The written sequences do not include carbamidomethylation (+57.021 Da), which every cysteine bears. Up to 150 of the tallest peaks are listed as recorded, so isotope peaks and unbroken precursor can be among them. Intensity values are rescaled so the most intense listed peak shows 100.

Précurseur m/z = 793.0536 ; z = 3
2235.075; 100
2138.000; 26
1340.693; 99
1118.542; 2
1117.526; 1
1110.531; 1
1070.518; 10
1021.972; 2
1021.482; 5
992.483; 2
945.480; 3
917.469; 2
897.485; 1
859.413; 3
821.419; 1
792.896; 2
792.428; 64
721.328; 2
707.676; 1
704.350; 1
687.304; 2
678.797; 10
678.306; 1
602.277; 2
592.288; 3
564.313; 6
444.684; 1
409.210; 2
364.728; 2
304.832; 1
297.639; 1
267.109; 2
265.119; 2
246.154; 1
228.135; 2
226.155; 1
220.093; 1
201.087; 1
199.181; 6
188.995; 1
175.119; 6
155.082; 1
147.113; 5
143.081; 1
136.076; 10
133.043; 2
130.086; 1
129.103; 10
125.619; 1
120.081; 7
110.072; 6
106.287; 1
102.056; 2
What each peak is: 175.119 y1 +R, 1340.693 y11, 992.483 y16++, 2138.000 y18 +PG, 2235.075 y19 +P, 143.081 b2 +AA, 1070.518 y9-NH3, 155.082 internal-PG, 265.119 internal-TY, 102.056 immonium E, 136.076 immonium Y
Ranked matches:
- AAPPGTYESYRPPPEYLPSER: 0.75
Neutral mass: 2376.139 Da

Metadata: organism=Trypanosoma brucei. The sample: material: cells; time: bloodstream form. Proteins were proteolysed with trypsin. The data come from Q Exactive. The software merged each recognised isotope cluster into one peak at charge 1.